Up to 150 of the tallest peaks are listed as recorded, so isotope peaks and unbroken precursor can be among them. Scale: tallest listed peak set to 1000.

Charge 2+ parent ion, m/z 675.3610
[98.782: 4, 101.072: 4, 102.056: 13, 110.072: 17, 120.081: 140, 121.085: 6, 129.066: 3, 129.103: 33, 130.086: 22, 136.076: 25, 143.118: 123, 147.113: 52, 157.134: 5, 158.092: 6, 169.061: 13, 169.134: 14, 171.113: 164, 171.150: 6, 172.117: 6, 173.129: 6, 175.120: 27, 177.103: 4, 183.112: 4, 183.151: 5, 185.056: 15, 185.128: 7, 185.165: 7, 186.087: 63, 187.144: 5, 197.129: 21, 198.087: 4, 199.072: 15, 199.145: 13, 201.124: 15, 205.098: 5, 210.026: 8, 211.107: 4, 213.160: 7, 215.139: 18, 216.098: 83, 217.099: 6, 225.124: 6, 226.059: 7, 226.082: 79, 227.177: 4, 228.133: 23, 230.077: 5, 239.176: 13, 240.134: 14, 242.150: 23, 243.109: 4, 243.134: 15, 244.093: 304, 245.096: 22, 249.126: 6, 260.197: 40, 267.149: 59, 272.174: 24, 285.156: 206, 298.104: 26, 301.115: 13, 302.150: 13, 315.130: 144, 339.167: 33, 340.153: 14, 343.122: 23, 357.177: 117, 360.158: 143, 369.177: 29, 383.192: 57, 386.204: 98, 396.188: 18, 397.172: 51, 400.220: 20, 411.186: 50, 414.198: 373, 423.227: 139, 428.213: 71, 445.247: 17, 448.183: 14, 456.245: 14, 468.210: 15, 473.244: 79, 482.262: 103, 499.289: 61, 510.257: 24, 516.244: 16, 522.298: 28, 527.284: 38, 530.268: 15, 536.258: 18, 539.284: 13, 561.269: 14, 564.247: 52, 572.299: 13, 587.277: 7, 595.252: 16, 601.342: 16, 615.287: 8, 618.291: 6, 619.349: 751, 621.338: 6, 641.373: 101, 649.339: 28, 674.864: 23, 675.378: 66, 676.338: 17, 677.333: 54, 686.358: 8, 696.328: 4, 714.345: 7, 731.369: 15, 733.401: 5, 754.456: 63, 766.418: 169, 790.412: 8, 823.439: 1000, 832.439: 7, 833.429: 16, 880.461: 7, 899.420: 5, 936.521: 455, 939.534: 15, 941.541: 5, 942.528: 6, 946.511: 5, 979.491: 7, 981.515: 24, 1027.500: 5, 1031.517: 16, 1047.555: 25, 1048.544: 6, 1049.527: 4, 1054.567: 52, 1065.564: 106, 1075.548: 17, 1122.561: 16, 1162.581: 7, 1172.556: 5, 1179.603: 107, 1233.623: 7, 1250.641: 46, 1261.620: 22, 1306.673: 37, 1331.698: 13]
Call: VANEIGFPVM[Dioxidation]IK 90%
Precursor error: +1.0 ppm
Backbone bonds with an ion: 11 of 11
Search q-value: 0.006
Order not shown by the fragments: none
Annotated peaks: 147.113 = y1 +K, 260.197 = y2 +I, 423.227 = y3 +M[Dioxidation], 522.298 = y4 +V, 619.349 = y5 +P, 766.418 = y6 +F, 823.439 = y7 +G, 936.521 = y8 +I, 1065.564 = y9 +E, 1179.603 = y10 +N, 1250.641 = y11 +A, 171.113 = b2 +VA, 285.156 = b3 +N, 414.198 = b4 +E, 527.284 = b5 +I, 731.369 = b7 +GF, 129.103 = y1-H2O, 130.086 = y1-NH3, 1047.555 = y9-H2O, 1048.544 = y9-NH3, 1162.581 = y10-NH3, 1233.623 = y11-NH3, 396.188 = b4-H2O, 397.172 = b4-NH3, 510.257 = b5-NH3, 714.345 = b7-NH3, 143.118 = a2, 386.204 = a4, 499.289 = a5, 158.092 = internal AN-CO, 169.134 = internal PV-CO, 177.103 = internal GF-CO, 186.087 = internal AN, 197.129 = internal PV, 205.098 = internal GF, 215.139 = internal EI-CO, 216.098 = internal NE-CO, 225.124 = internal EI-H2O, 226.082 = internal NE-H2O, 243.134 = internal EI, 244.093 = internal NE, 302.150 = internal GFP, 315.130 = internal ANE, 339.167 = internal NEI-H2O, 357.177 = internal NEI, 360.158 = internal PVM[Dioxidation], 428.213 = internal ANEI, 473.244 = internal PVM[Dioxidation]I, 102.056 = imm(E), 120.081 = imm(F), 121.085 = imm(F) M+1, 172.117 = b2 M+1, 217.099 = internal NE-CO M+1, 245.096 = internal NE M+1

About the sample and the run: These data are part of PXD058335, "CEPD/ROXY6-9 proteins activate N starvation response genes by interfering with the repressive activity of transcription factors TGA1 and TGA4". Origin (species): Arabidopsis thaliana. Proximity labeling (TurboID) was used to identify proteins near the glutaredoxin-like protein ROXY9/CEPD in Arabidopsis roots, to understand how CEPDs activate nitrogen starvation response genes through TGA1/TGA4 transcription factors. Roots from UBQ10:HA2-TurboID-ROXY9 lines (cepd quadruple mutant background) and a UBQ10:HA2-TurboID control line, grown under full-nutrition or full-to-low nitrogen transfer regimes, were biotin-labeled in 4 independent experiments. Recorded for this sample: strain: Col-0; material: root; treatment: biotin 150 µM, 1 h; extract: streptavidin pull-down of biotinylated proteins. Peptides were generated by digestion with trypsin. Recorded on Q Exactive HF. Fragments with a clear isotope pattern were recalculated as singly charged ions.